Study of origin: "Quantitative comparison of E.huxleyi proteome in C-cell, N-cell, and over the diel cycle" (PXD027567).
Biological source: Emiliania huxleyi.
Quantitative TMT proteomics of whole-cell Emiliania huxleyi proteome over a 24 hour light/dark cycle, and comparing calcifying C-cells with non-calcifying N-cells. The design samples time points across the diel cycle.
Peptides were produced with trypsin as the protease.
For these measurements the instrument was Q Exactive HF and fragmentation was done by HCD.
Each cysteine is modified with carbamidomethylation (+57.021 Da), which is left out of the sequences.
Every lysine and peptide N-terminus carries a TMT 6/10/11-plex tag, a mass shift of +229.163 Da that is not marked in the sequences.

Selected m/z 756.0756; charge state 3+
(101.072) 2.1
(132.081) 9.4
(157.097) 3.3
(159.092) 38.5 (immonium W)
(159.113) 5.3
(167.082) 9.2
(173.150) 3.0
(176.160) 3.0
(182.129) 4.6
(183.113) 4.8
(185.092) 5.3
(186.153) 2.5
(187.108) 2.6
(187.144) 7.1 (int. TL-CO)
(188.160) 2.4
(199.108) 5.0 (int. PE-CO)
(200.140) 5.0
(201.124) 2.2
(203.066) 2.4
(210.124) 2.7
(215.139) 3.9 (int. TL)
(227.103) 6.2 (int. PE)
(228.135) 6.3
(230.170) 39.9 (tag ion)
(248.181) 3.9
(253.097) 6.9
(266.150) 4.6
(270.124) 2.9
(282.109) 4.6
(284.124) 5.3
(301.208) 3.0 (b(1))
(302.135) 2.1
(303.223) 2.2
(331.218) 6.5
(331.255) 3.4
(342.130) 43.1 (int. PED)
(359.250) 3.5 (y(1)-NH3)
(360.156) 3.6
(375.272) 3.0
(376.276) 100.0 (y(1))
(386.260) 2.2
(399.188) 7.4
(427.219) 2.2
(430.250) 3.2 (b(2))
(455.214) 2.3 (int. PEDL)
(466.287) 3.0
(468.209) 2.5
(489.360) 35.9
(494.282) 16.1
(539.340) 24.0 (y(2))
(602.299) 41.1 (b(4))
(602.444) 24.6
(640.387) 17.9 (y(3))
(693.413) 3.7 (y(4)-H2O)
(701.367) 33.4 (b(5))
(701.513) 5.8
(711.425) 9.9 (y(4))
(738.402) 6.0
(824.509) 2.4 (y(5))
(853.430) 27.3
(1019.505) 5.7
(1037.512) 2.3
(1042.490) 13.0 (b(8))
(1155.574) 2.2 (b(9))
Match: AEGDVPEDLWTLATYK
Probability: 99%
Mods: only the fixed ones; Chemical formula: C98[13C]8H162N20[15N]2O32; Monoisotopic mass: 2265.1935 Da; Error: +5.1 ppm; Backbone bonds with an ion: 11 of 15; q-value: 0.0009; Residues the ladder does not order: G3-D4, P6-D8, W10-T11